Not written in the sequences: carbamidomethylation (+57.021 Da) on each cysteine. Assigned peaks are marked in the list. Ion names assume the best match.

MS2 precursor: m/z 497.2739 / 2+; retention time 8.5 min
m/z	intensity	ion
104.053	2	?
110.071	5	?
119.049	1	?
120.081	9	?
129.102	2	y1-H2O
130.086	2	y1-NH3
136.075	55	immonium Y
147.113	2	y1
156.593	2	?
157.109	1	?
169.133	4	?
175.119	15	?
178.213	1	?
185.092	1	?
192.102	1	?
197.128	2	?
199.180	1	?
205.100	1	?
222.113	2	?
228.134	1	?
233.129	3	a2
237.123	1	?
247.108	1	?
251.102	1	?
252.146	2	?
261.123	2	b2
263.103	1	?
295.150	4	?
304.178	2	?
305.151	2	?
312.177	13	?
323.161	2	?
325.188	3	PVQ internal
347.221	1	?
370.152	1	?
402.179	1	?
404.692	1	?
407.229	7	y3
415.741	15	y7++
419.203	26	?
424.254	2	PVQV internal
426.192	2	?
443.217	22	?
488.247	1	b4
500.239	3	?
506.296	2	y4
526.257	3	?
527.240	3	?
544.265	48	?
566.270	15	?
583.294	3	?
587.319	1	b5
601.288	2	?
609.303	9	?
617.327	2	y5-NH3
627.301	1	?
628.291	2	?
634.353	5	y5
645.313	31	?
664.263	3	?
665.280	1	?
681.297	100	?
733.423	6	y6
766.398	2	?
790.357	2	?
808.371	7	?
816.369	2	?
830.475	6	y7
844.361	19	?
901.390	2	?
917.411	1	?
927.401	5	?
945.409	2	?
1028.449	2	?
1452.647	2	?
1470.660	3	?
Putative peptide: YPVQVPYK (99%)
Theoretical neutral mass: 992.5331 Da
Precursor mass error: +0.1 ppm
Bonds covered: 6 of 7
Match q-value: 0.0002
Measured neutral mass: 992.533 Da

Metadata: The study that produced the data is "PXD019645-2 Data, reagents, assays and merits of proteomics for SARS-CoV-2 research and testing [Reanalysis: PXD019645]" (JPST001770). Enzyme used for proteolysis: trypsin. Tandem mass spectra were obtained on Orbitrap Fusion Lumos.